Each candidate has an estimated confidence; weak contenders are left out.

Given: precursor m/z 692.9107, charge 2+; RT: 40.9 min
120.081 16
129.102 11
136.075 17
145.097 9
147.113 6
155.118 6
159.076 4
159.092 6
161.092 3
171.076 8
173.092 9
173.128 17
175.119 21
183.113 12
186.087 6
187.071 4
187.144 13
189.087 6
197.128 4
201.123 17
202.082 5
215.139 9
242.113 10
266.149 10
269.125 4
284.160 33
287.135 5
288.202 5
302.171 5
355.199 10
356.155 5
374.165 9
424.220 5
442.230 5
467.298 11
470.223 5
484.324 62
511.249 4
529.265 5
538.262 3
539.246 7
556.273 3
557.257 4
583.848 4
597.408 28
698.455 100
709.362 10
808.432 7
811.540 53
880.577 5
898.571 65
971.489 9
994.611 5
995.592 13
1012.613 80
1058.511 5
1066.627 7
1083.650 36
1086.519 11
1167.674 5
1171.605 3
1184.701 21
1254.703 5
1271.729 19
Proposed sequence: ISTANSLTLPVLR
Probability: 99%
Modified residues: none
Monoisotopic mass: 1383.8086 Da
Mass error: -1.2 ppm
Explained intensity: 81%
Cleavages seen: 11 of 12
Order not fixed by the main ion series: P10-V11
Assignments: 175.119 (y1), 288.202 (y2), 484.324 (y4), 597.408 (y5), 698.455 (y6), 811.540 (y7), 898.571 (y8), 1012.613 (y9), 1083.650 (y10), 1184.701 (y11), 1271.729 (y12), 201.123 (b2), 302.171 (b3), 467.298 (y4-NH3), 994.611 (y9-H2O), 995.592 (y9-NH3), 1066.627 (y10-NH3), 1167.674 (y11-NH3), 583.848 (y11-H2O(2+)), 1254.703 (y12-NH3), 183.113 (b2-H2O), 284.160 (b3-H2O), 355.199 (b4-H2O), 470.223 (b5-NH3), 556.273 (b6-H2O), 557.257 (b6-NH3), 173.128 (a2), 145.097 (int TA-CO), 161.092 (int ST-CO), 171.076 (int ST-H2O), 173.092 (int TA), 186.087 (int AN), 187.144 (int LT-CO), 189.087 (int ST), 197.128 (int PV), 202.082 (int NS), 215.139 (int LT), 269.125 (int TAN-H2O), 287.135 (int TAN), 374.165 (int STAN)

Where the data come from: The proteins were cleaved with trypsin. For these measurements the instrument was Q Exactive HF and fragmentation was done by HCD.